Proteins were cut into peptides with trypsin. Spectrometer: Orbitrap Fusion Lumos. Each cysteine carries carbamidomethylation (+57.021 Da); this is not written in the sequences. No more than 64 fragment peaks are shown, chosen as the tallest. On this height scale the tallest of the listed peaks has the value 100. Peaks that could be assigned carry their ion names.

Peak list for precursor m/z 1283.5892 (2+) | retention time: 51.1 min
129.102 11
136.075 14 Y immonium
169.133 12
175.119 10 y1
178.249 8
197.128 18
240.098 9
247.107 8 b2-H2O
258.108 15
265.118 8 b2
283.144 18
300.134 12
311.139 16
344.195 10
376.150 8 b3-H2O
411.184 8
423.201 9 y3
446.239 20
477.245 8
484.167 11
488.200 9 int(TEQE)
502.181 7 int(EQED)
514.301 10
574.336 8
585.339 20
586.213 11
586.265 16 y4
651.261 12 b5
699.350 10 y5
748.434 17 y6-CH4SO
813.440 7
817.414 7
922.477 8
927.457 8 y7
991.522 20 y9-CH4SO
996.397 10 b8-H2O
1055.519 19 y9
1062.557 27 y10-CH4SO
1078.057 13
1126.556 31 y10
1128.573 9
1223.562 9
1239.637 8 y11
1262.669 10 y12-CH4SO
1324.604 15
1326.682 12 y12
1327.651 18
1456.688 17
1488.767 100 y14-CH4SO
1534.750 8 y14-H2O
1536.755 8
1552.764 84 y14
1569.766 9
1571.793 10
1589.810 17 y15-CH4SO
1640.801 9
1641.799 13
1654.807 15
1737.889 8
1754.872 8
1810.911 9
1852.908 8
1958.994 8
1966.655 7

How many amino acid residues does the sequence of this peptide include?
Its length is 22 residues.

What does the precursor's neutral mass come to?
The value is 2565.164 Da, the product of (m/z − 1.00728) and 2.

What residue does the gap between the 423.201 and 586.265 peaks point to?
A gap of 163.064 fits tyrosine (Y), residue mass 163.063.

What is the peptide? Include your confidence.
YTEQEDFTPESIAGADILYM[Oxidation]TR
Certainty: 99%

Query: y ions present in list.
y1, y3, y4, y5, y7, y9, y10, y11, y12 and y14.

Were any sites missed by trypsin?
None.